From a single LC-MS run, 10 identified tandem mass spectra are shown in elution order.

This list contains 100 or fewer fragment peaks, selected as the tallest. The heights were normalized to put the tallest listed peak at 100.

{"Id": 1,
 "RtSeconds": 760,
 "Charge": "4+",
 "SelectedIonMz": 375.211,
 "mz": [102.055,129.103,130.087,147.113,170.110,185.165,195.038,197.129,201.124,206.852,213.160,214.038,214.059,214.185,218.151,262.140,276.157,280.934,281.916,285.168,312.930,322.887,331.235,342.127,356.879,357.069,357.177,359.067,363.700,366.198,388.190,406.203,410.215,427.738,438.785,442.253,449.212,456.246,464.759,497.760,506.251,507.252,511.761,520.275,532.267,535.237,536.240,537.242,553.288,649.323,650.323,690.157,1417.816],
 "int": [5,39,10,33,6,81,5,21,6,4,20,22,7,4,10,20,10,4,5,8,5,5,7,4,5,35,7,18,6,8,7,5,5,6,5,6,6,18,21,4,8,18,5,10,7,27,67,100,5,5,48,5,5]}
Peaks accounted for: y1 = 147.113, y2 = 218.151, y3 = 331.235, b2 = 285.168, b7++ = 427.738, b8++ = 456.246, b9++ = 520.275, y1-H2O = 129.103, y1-NH3 = 130.087, y2-NH3 = 201.124, b9-NH3++ = 511.761, imm(E) = 102.055
Proposed peptides:
1. RQVGREQGQQLAK (high, 90%)

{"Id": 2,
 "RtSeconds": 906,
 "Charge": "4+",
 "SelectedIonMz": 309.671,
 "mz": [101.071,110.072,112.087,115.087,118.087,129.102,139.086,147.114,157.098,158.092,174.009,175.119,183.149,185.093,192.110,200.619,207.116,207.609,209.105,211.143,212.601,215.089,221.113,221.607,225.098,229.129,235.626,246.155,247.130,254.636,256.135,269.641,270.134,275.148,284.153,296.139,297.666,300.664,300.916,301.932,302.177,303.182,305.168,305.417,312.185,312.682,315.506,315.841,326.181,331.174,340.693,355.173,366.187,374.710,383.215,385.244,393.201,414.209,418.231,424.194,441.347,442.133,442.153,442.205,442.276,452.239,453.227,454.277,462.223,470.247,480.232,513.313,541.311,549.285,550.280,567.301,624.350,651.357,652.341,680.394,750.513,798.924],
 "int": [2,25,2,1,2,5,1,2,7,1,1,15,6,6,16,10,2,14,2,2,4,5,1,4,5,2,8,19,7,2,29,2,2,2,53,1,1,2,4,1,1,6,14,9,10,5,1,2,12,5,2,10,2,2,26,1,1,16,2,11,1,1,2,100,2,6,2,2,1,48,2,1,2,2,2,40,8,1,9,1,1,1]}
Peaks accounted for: y1 = 175.119, y2 = 246.155, y3 = 383.215, y3++ = 192.110, y4 = 470.247, y4++ = 235.626, y5 = 567.301, y5++ = 284.153, y6++ = 340.693, y1-NH3 = 158.092, y2-NH3 = 229.129, y3-NH3 = 366.187, y4-H2O = 452.239, y4-NH3 = 453.227, y5-H2O = 549.285, y5-NH3 = 550.280, y5-H2O++ = 275.148, b3-NH3 = 355.173, b4-NH3 = 442.205, b4-H2O++ = 221.113, b4-NH3++ = 221.607, b5-H2O++ = 269.641, b5-NH3++ = 270.134, b6-H2O = 651.357, b6-NH3 = 652.341, b6-H2O++ = 326.181, b7-H2O++ = 374.710, b8-H2O++ = 418.231, a1 = 101.071, p-H2O++++ = 305.168, p-NH3++++ = 305.417, internal SP-CO = 157.098, internal PL-CO = 183.149, internal SP = 185.093, internal HA = 209.105, internal PL = 211.143, internal SH = 225.098, internal SRS = 331.174, internal RSPL = 454.277, imm(H) = 110.072, imm(R-NH3) = 112.087
Proposed peptides:
1. QSRSPLPSHAR (very high, 99%)

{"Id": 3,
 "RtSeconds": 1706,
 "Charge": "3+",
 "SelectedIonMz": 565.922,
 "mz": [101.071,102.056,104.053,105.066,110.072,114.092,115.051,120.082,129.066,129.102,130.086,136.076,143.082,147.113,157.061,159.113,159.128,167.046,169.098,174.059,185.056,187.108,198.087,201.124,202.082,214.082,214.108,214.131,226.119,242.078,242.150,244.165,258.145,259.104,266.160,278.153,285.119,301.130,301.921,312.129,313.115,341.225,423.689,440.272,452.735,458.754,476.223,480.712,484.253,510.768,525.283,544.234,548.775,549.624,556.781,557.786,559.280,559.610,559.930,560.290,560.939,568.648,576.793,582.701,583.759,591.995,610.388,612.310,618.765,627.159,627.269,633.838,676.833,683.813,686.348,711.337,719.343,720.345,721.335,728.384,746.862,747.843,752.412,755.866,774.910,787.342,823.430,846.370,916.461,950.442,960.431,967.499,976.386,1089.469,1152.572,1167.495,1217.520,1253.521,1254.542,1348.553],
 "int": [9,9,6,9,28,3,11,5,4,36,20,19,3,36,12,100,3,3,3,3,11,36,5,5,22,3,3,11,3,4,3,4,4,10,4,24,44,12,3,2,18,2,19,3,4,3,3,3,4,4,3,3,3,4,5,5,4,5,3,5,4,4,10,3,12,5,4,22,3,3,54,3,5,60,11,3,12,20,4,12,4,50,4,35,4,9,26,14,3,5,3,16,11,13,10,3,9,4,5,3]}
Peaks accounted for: y1 = 147.113, y2 = 278.153, y7 = 950.442, y9++ = 583.759, y10 = 1253.521, y10++ = 627.269, y11++ = 683.813, y12++ = 719.343, y13++ = 747.843, b2 = 202.082, b3 = 259.104, y1-H2O = 129.102, y1-NH3 = 130.086, y10-NH3++ = 618.765, b2-NH3 = 185.056, b3-NH3 = 242.078, b4-H2O = 312.129, b4-NH3 = 313.115, internal GAL = 242.150, internal EERE = 544.234, imm(E) = 102.056, imm(M) = 104.053
Proposed peptides:
1. SNGALSSEEREEEMK (very high, 99%)

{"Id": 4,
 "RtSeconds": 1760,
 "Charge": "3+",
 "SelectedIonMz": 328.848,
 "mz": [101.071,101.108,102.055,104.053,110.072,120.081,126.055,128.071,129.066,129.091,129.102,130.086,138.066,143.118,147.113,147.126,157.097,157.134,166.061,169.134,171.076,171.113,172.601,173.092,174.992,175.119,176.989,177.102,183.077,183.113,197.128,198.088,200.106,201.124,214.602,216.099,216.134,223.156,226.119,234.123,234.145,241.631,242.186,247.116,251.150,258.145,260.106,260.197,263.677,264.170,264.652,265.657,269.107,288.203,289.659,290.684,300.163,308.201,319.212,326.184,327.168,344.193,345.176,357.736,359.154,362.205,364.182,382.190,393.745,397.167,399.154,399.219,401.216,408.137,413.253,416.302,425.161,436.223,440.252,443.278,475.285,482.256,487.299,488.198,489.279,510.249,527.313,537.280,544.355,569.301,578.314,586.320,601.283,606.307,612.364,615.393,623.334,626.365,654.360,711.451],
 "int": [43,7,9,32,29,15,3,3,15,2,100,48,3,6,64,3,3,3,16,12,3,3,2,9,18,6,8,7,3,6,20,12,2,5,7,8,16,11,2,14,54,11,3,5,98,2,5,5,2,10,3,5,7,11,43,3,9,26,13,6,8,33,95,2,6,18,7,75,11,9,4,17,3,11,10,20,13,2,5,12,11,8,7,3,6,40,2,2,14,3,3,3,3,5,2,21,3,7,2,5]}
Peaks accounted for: y1 = 147.113, y2 = 234.145, y3 = 362.205, y4 = 475.285, y7++ = 436.223, b2 = 251.150, b3 = 382.190, b4 = 510.249, b5 = 623.334, y1-H2O = 129.102, y1-NH3 = 130.086, y2-H2O = 216.134, y3-H2O = 344.193, y3-NH3 = 345.176, y3-H2O++ = 172.601, y3-NH3++ = 173.092, y5-NH3 = 586.320, b3-H2O = 364.182, b4-NH3++ = 247.116, b5-NH3 = 606.307, a2 = 223.156, a4 = 482.256, internal QS-H2O = 198.088, internal QS = 216.099, internal MQ = 260.106, internal HM = 269.107, internal HMQ = 397.167, imm(Q) = 101.071, imm(K) = 101.108, imm(M) = 104.053, imm(H) = 110.072
Proposed peptides:
1. LHMQLQSK (very high, 99%)

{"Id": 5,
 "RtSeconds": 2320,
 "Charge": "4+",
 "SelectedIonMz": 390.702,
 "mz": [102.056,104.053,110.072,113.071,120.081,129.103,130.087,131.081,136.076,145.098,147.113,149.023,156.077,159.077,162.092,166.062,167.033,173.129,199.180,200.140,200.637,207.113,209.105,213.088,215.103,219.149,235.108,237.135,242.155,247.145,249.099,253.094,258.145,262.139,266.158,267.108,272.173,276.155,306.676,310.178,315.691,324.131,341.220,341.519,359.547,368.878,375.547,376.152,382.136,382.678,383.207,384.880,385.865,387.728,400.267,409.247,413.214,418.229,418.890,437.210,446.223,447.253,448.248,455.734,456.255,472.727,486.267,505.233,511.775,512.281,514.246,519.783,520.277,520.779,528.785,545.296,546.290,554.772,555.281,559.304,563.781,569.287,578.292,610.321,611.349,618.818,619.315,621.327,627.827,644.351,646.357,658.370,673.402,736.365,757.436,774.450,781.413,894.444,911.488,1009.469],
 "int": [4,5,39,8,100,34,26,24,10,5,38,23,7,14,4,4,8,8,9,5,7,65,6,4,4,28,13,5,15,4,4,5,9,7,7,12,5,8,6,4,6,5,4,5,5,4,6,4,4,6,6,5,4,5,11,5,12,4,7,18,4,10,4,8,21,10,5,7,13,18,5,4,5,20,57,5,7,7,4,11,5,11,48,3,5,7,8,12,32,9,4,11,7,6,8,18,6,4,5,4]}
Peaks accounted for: y1 = 147.113, y2 = 262.139, y4 = 418.229, y6 = 673.402, y7 = 774.450, y7++ = 387.728, y8++ = 456.255, y9++ = 520.779, y10++ = 578.292, y10+++ = 385.865, y11++ = 627.827, y11+++ = 418.890, b2 = 159.077, y1-H2O = 129.103, y1-NH3 = 130.087, y8-H2O++ = 447.253, y9-H2O++ = 511.775, y10-H2O++ = 569.287, y11-H2O++ = 618.818, y11-NH3++ = 619.315, y13-NH3++ = 736.365, a2 = 131.081, internal SF-CO = 207.113, internal VD = 215.103, internal FV-CO = 219.149, internal SF = 235.108, internal FV = 247.145, internal EH-H2O = 249.099, internal EH = 267.108, internal DEH = 382.136, imm(E) = 102.056, imm(H) = 110.072, imm(F) = 120.081
Proposed peptides:
1. ASFVDEHTVRGVDK (very high, 99%)

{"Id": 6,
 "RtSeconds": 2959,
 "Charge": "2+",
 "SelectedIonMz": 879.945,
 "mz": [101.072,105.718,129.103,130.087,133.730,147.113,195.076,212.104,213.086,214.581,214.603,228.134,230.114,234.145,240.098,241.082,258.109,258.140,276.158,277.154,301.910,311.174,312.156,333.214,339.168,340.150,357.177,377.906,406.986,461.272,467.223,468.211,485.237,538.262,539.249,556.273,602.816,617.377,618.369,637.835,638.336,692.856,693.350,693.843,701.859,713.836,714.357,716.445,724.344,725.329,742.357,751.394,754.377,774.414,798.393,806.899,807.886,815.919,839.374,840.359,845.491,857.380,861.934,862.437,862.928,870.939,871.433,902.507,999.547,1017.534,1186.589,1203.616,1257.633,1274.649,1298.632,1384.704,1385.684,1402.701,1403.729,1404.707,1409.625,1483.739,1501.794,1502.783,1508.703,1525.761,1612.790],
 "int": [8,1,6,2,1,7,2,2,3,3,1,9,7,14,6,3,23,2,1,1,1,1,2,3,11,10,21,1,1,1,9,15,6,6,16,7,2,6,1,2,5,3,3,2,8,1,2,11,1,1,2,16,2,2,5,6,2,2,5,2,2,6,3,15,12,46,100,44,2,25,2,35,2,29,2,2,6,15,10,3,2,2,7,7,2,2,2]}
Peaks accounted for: y1 = 147.113, y2 = 234.145, y3 = 333.214, y4 = 461.272, y5 = 617.377, y6 = 716.445, y7 = 845.491, y8 = 902.507, y9 = 1017.534, y10 = 1203.616, y11 = 1274.649, y11++ = 637.835, y12 = 1402.701, y12++ = 701.859, y13 = 1501.794, y13++ = 751.394, y14++ = 815.919, b2 = 258.109, b3 = 357.177, b4 = 485.237, b5 = 556.273, b6 = 742.357, b7 = 857.380, b11 = 1298.632, b12++ = 713.836, b13 = 1525.761, b14 = 1612.790, b14++ = 806.899, y1-H2O = 129.103, y1-NH3 = 130.087, y10-NH3 = 1186.589, y11-NH3 = 1257.633, y12-H2O = 1384.704, y12-NH3 = 1385.684, y12-H2O++ = 692.856, y12-NH3++ = 693.350, b2-H2O = 240.098, b2-NH3 = 241.082, b3-H2O = 339.168, b3-NH3 = 340.150, b4-H2O = 467.223, b4-NH3 = 468.211, b5-H2O = 538.262, b5-NH3 = 539.249, b6-H2O = 724.344, b6-NH3 = 725.329, b7-H2O = 839.374, b7-NH3 = 840.359, b13-NH3 = 1508.703, b13-H2O++ = 754.377, a1 = 101.072, a2 = 230.114, a6 = 714.357, p-H2O++ = 870.939, p-NH3++ = 871.433, internal VQ = 228.134
Proposed peptides:
1. QEVQAWDGEVRQVSK (very high, 99%)

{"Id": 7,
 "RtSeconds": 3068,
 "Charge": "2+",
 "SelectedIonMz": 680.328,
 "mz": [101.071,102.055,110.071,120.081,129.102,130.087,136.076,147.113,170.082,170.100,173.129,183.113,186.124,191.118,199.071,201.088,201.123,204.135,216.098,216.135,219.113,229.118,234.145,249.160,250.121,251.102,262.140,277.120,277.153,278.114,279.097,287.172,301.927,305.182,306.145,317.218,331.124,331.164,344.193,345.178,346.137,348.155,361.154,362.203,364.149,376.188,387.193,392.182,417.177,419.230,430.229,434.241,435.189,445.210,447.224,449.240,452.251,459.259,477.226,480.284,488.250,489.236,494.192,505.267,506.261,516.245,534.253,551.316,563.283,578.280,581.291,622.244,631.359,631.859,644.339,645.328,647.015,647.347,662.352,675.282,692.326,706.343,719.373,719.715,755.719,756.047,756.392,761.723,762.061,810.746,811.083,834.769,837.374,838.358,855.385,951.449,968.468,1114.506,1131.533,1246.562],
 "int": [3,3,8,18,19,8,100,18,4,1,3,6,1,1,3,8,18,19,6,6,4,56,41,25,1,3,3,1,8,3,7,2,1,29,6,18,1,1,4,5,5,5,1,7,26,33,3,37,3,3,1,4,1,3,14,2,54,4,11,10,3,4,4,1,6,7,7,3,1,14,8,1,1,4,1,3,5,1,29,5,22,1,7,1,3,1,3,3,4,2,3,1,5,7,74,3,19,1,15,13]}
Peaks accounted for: y1 = 147.113, y2 = 234.145, y3 = 362.203, y4 = 477.226, y5 = 578.280, y6 = 692.326, y7 = 855.385, y8 = 968.468, y9 = 1131.533, y10 = 1246.562, b2 = 229.118, b3 = 392.182, b4 = 505.267, y1-H2O = 129.102, y1-NH3 = 130.087, y2-H2O = 216.135, y3-H2O = 344.193, y3-NH3 = 345.178, y7-H2O = 837.374, y7-NH3 = 838.358, y8-NH3 = 951.449, y9-NH3 = 1114.506, a2 = 201.123, internal NT = 216.098, internal YI-CO = 249.160, internal YN-CO = 250.121, internal DY-CO = 251.102, internal YI = 277.153, internal YN = 278.114, internal DY = 279.097, internal NTD = 331.124, internal YNTD = 494.192, imm(Q) = 101.071, imm(Y) = 136.076
Proposed peptides:
1. IDYIYNTDQSK (very high, 99%)

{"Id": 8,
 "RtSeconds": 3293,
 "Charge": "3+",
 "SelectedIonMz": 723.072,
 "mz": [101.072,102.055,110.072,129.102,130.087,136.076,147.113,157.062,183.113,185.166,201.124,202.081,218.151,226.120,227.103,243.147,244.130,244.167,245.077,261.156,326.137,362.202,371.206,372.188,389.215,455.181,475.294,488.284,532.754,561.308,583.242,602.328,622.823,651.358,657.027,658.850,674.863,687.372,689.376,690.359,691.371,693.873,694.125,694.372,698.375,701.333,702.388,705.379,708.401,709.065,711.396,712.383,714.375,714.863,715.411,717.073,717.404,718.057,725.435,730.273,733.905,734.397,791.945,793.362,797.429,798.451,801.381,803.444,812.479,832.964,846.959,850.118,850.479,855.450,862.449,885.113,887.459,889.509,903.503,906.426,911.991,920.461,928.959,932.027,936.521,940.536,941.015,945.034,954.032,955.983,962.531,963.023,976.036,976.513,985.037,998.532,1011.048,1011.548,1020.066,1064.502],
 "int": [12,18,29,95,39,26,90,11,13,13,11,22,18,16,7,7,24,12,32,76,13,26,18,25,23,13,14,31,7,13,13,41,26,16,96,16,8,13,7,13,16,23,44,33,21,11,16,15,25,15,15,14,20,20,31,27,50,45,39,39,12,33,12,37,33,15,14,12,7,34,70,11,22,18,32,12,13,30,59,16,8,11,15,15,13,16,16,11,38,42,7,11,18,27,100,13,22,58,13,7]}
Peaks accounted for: y1 = 147.113, y2 = 261.156, y3 = 362.202, y4 = 475.294, y14++ = 715.411, b16++ = 797.429, b17++ = 846.959, b18++ = 903.503, b19++ = 954.032, b20++ = 1011.048, y1-H2O = 129.102, y1-NH3 = 130.087, y2-H2O = 243.147, y2-NH3 = 244.130, b13-H2O++ = 674.863, p-H2O+++ = 717.073, internal NSVA = 372.188, p-H2O+++ iso1 = 717.404
Proposed peptides:
1. ARNTTPPSLARNSVAGVLTNK (high, 90%)

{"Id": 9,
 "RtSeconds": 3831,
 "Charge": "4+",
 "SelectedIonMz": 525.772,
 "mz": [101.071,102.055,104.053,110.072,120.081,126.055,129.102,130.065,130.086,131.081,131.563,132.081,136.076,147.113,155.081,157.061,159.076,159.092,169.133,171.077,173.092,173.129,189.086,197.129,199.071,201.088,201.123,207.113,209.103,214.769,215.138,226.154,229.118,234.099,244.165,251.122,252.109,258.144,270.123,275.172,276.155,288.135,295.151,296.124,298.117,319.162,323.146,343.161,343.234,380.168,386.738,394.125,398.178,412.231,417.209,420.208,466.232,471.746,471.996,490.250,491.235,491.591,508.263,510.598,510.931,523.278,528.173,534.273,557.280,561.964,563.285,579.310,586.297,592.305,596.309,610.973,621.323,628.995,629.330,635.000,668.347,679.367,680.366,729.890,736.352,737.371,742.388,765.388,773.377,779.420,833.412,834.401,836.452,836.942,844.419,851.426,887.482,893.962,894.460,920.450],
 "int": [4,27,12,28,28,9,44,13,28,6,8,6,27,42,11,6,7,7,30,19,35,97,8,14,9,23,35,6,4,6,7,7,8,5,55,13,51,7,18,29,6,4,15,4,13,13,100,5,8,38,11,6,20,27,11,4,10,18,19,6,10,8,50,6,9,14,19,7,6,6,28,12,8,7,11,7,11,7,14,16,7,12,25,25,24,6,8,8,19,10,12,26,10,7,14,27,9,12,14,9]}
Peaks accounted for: y1 = 147.113, y2 = 276.155, y9++ = 579.310, y11++ = 679.367, y12++ = 729.890, y13++ = 779.420, y14++ = 836.452, y15++ = 893.962, y15+++ = 596.309, b2 = 201.088, y1-H2O = 129.102, y1-NH3 = 130.086, y2-H2O = 258.144, a2 = 173.092, imm(Q) = 101.071, imm(E) = 102.055, imm(H) = 110.072, imm(F) = 120.081, y15++ iso1 = 894.460
Proposed peptides:
1. AELDNVTSLHRQAFEIEK (very high, 99%)

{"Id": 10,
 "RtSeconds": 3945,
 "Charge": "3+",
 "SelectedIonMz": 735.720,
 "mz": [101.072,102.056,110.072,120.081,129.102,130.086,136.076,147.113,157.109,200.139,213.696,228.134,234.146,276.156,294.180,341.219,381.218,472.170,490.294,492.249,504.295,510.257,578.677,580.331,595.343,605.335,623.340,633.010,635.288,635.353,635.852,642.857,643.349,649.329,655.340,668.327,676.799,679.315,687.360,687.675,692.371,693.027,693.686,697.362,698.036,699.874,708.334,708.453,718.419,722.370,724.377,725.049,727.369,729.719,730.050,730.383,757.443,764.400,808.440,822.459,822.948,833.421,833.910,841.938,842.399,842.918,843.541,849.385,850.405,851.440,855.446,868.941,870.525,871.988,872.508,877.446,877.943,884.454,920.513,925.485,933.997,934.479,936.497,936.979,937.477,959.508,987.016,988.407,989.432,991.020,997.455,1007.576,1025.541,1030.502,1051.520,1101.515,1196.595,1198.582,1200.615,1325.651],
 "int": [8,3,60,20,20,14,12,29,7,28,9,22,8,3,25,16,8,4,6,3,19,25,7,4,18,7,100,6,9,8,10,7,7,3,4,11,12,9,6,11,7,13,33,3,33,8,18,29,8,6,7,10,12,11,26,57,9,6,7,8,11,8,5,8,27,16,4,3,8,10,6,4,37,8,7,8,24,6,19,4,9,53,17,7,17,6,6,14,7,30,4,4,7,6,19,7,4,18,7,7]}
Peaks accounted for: y1 = 147.113, y4 = 580.331, y6 = 808.440, y7 = 936.497, y8 = 1051.520, y9 = 1198.582, y10++ = 668.327, b7 = 757.443, b8 = 870.525, b9 = 1007.576, b9++ = 504.295, b11++ = 635.353, y1-H2O = 129.102, y1-NH3 = 130.086, p-H2O+++ = 729.719, p-NH3+++ = 730.050, internal VIAG = 341.219, imm(Q) = 101.072, imm(E) = 102.056, imm(H) = 110.072, imm(F) = 120.081, imm(Y) = 136.076, b11++ iso1 = 635.852, p-NH3+++ iso1 = 730.383
Proposed peptides:
1. RPYVIAGLHFDQEVNRYK (high, 90%)

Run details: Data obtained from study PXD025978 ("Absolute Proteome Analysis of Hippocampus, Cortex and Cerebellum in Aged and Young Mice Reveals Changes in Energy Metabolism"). This one is from Mus musculus. Conditions of this sample: strain: C57BL/10J; extract: SDS lysate, MED FASP LysC and trypsin digest. The protease used was trypsin. MS/MS on Q Exactive HF, fragmentation by HCD.